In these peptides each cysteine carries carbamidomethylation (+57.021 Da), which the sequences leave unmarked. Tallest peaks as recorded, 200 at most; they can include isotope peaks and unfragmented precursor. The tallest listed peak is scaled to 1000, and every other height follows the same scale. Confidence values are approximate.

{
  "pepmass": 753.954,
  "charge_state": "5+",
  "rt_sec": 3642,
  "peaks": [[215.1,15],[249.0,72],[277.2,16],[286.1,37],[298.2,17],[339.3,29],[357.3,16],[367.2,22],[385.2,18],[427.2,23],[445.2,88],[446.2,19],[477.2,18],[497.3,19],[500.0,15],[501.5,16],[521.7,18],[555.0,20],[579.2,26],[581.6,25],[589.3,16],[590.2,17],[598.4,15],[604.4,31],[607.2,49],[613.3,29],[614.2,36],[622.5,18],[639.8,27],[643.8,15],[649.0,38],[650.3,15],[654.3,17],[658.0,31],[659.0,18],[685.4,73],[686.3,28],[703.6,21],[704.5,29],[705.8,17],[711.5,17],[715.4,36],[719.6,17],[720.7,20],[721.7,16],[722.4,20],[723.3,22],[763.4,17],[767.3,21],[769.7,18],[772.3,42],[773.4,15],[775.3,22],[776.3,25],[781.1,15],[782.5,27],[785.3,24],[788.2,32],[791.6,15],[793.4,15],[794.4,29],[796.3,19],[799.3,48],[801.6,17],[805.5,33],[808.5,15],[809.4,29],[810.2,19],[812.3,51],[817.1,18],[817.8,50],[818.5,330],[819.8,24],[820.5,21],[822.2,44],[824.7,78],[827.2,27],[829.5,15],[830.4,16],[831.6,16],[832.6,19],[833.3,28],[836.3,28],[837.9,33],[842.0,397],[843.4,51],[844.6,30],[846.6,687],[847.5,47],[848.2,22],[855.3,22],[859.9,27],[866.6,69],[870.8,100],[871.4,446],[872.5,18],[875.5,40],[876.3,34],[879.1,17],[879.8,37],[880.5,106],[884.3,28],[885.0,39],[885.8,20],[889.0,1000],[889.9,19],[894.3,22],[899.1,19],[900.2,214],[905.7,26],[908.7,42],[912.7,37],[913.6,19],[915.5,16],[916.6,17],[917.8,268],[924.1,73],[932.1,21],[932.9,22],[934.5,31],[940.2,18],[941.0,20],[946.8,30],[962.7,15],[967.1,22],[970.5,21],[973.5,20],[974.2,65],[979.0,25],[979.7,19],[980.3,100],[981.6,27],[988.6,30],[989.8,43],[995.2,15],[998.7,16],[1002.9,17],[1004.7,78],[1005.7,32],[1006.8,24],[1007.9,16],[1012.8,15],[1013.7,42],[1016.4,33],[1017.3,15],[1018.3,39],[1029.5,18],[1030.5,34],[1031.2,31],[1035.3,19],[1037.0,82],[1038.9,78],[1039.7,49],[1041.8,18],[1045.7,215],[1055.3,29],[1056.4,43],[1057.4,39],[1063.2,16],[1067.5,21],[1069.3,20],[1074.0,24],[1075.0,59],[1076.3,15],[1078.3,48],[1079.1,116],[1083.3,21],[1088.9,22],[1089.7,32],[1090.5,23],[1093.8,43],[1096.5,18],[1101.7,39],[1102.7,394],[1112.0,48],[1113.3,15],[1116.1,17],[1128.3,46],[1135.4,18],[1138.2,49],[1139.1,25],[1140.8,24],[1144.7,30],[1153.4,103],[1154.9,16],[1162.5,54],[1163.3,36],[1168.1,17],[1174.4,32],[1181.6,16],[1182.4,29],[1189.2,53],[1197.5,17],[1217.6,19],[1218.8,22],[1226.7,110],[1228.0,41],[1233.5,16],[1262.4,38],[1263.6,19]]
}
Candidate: VDAVSKDGPEASSAGATDEDDSERKSSAKDLTTPVTE
Probability: 0.99
Modified residues: none | Share of listed intensity explained: 21% | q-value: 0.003
Assignments:
286.1  b3
445.2  y4
446.2  y4 isotope
715.4  b7
818.5  y23+++
842.0  y24+++
870.8  y25+++
875.5  y8
900.2  y26+++
917.8  y27-H2O+++ or y27-NH3+++
980.3  b10-H2O
1045.7  y19-H2O++
1153.4  y21-H2O++
1226.7  y23++

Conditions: Sampled organism(s): Schizosaccharomyces pombe OY26. Recorded for this sample: strain: oy26; material: whole cell lysate; extract: in-gel digest with GluC. Proteins were cut into peptides with Glu-C. Acquired on LTQ Orbitrap Elite with CID. Fragment m/z values are accurate only to about 0.5.